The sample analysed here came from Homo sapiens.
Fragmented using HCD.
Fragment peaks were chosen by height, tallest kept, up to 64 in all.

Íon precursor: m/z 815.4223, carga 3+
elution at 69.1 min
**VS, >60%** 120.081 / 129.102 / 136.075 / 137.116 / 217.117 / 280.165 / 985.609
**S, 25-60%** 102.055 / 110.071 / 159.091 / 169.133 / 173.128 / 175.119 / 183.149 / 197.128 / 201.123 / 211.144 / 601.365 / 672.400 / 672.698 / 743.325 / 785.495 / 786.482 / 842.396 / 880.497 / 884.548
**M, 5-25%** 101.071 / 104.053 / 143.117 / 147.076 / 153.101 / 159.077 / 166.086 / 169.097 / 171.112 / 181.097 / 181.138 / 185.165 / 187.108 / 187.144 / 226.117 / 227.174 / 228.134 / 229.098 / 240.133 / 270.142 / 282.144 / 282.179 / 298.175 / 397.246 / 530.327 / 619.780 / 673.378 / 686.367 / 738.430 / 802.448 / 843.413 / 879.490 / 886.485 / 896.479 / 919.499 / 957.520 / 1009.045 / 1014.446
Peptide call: RVQDDEVGDGTTSVTVLAAELLR 90%
Modified residues: none
Molecular formula: C102H174N30O39
Calculated mass: 2443.2554 Da
Precursor error: -4.2 ppm
Protein's organism: Homo sapiens
Observed mass: 2443.245 Da
Order not shown by the fragments: R1-E6, G8-D9, G10-V14, E20-L22
Explained peaks: 101.071: Imm-Q; 102.055: Imm-E; 120.081: b2-NH3²⁺; 175.119: y1; 530.327: y4; 601.365: y5; 672.400: y6; 743.325: b6; 785.495: y7; 842.396: b7; 884.548: y8; 985.609: y9; 1014.446: b9